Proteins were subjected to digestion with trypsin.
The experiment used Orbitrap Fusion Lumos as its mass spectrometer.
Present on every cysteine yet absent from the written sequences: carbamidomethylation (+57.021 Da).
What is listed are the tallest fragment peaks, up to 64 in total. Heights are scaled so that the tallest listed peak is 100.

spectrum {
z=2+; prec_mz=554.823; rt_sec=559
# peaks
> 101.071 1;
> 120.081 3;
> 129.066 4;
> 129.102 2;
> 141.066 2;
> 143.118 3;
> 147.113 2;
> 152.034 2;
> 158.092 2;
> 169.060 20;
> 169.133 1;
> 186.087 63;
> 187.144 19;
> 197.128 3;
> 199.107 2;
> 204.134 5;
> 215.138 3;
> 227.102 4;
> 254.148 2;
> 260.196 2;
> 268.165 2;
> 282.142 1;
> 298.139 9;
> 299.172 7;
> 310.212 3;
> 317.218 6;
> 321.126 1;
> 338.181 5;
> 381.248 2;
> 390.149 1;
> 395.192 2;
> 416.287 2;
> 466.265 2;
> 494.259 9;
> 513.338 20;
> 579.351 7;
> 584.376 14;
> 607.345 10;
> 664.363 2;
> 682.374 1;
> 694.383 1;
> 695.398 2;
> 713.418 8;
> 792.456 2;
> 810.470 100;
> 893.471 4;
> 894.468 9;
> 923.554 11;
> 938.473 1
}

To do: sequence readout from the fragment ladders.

Precursor (2+) at m/z 554.823: neutral mass 1107.631 Da.

y series, read from the C-terminus, starting from water plus a proton (19.018):
y1 147.113: +128.095 = K
y2 204.134: +57.021 = G
y3 317.218: +113.084 = L/I
y4 416.287: +99.069 = V
y5 513.338: +97.051 = P
y6 584.376: +71.038 = A
y7 713.418: +129.042 = E
y8 810.470: +97.052 = P
y9 923.554: +113.084 = L/I
Mass difference, last y ion to MH+: 185.08 = a gap, perhaps A + N, or G + Q

b series (read from the N-terminus; start 1.007, a proton):
b2 186.087: +185.080 = a gap, perhaps A + N, or G + Q
b3 299.172: +113.085 = L/I

Partial sequence: (185.080 Da)LPEAPVLGK. L = Leu or Ile.

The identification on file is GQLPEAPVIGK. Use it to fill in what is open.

185.080 Da is GQ, whose residues add up to 185.080.
The peptide's calculated mass is 1107.629 Da.

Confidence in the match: very strong
Interpreted peaks: [(147.113, "y(1)"), (204.134, "y(2)"), (317.218, "y(3)"), (416.287, "y(4)"), (513.338, "y(5)"), (584.376, "y(6)"), (713.418, "y(7)"), (810.470, "y(8)"), (923.554, "y(9)"), (186.087, "b(2)"), (299.172, "b(3)"), (129.102, "y(1)-H2O"), (792.456, "y(8)-H2O"), (169.060, "b(2)-NH3"), (282.142, "b(3)-NH3"), (158.092, "a(2)"), (169.133, "int(PV-CO)"), (197.128, "int(PV)"), (199.107, "int(PE-CO)"), (227.102, "int(PE)"), (268.165, "int(APV)"), (298.139, "int(PEA)"), (310.212, "int(PVI)"), (381.248, "int(APVI)"), (395.192, "int(PEAP)"), (494.259, "int(PEAPV)"), (607.345, "int(PEAPVI)"), (101.071, "immonium Q")]